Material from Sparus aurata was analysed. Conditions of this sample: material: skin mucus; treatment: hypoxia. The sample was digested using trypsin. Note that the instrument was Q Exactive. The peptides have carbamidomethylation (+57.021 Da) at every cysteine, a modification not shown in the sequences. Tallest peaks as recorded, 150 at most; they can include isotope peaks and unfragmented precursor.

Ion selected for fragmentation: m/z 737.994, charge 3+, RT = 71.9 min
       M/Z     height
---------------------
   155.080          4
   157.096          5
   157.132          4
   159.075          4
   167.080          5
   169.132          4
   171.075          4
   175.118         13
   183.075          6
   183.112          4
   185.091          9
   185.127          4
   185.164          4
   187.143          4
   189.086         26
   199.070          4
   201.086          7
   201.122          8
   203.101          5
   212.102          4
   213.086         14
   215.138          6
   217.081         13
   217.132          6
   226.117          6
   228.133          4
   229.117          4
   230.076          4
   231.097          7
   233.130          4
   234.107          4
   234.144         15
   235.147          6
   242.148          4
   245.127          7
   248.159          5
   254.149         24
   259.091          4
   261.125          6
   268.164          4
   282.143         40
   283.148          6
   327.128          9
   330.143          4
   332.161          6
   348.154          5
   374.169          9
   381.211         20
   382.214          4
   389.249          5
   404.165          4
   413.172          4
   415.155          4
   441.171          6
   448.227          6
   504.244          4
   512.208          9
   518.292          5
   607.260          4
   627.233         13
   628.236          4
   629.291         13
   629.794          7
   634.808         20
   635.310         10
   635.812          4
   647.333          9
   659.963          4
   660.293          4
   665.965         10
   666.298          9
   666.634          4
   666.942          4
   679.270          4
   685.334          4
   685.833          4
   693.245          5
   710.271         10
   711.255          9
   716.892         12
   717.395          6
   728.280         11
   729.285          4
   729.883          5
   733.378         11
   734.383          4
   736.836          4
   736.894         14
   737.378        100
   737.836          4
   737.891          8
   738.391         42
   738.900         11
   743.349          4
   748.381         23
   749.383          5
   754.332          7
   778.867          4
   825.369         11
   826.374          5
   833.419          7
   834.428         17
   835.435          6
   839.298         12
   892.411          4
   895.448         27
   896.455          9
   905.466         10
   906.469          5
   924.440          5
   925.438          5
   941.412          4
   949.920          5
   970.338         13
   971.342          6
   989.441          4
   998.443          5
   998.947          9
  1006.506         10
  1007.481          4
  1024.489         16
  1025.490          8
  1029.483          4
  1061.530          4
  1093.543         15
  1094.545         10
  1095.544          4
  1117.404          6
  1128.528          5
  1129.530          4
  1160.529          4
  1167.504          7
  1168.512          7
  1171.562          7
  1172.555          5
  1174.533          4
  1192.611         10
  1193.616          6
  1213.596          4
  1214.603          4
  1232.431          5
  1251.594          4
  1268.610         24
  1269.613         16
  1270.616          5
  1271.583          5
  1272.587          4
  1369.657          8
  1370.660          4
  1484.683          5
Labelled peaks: 389.25 -> y3 +NKK, 518.29 -> y4 +E, 647.33 -> y5 +E, 748.38 -> y6 +T, 895.45 -> y7 +F, 448.23 -> y7^2+, 1024.49 -> y8 +E, 1171.56 -> y9 +F, 1268.61 -> y10 +P, 634.81 -> y10^2+, 1369.66 -> y11 +T, 685.33 -> y11^2+, 1484.68 -> y12 +D, 892.41 -> y15^2+ +NNA, 949.92 -> y16^2+ +D, 998.44 -> y17^2+ +P, 665.97 -> y17^3+, 217.08 -> b2 +DT, 728.28 -> b7, 1251.59 -> y10-NH3, 941.41 -> y16-NH3^2+, 989.44 -> y17-H2O^2+, 199.07 -> b2-H2O, 710.27 -> b7-H2O, 711.26 -> b7-NH3, 189.09 -> a2, 327.13 -> internal-PDN, 374.17 -> internal-PFE, 415.16 -> internal-DNNA, 441.17 -> internal-PDNN, 512.21 -> internal-PDNNA, 627.23 -> internal-PDNNAD, 628.24 -> internal-PDNNAD isotope, 635.31 -> y10^2+ isotope, 635.81 -> y10^2+ 2nd isotope, 666.30 -> y17^3+ isotope, 666.63 -> y17^3+ 2nd isotope, 685.83 -> y11^2+ isotope, 729.29 -> b7 isotope, 749.38 -> y6 isotope, 896.46 -> y7 isotope, 998.95 -> y17^2+ isotope, 1025.49 -> y8 isotope, 1269.61 -> y10 isotope, 1270.62 -> y10 2nd isotope, 1370.66 -> y11 isotope
Suggested sequence: DTPDNNADTPFEFTEENKK
Certainty: 99%
Elemental formula: C94H138N24O38 | Intensity explained: 33% | Bonds covered: 13 of 18 | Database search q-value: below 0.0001 | From protein: NADH dehydrogenase [ubiquinone] flavoprotein 2, mitochondrial (NDUFV2, A0A671VR64) | Protein positions: 38-56 | Taxon: Sparus aurata